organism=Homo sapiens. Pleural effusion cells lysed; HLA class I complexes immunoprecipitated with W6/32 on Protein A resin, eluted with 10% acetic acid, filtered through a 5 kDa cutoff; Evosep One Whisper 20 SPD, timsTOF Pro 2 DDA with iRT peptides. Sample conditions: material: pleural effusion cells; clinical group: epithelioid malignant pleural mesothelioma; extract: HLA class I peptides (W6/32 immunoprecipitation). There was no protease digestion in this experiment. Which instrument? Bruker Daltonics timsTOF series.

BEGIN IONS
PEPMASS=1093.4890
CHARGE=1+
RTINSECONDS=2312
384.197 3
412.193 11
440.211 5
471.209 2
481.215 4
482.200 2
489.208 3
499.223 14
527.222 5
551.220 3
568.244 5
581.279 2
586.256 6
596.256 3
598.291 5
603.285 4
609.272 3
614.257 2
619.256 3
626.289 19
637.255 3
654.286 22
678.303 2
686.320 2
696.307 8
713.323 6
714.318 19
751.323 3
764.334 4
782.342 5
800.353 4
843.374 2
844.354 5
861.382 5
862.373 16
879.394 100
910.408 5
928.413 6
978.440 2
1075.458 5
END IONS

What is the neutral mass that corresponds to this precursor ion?
Take the m/z, subtract 1.00728, multiply what remains by 1, and you get 1092.482 Da.

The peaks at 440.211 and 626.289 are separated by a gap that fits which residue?
They sit 186.078 apart, and that matches tryptophan (W) (residue mass 186.079).

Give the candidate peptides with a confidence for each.
- DVPQWSSQF (confidence 99%)

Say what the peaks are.
654.29 y5 | 782.34 y6 | 879.39 y7 | 440.21 b4 | 626.29 b5 | 713.32 b6 | 800.35 b7 | 928.41 b8 | 637.26 y5-NH3 | 764.33 y6-H2O | 861.38 y7-H2O | 862.37 y7-NH3 | 910.41 b8-H2O | 598.29 a5 | 412.19 internal PQW | 489.21 internal QWSS | 499.22 internal PQWS | 586.26 internal PQWSS | 714.32 internal PQWSSQ

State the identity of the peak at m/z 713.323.
The m/z 713.323 peak is b6, meaning the first 6 residues (DVPQWS), charge 1+.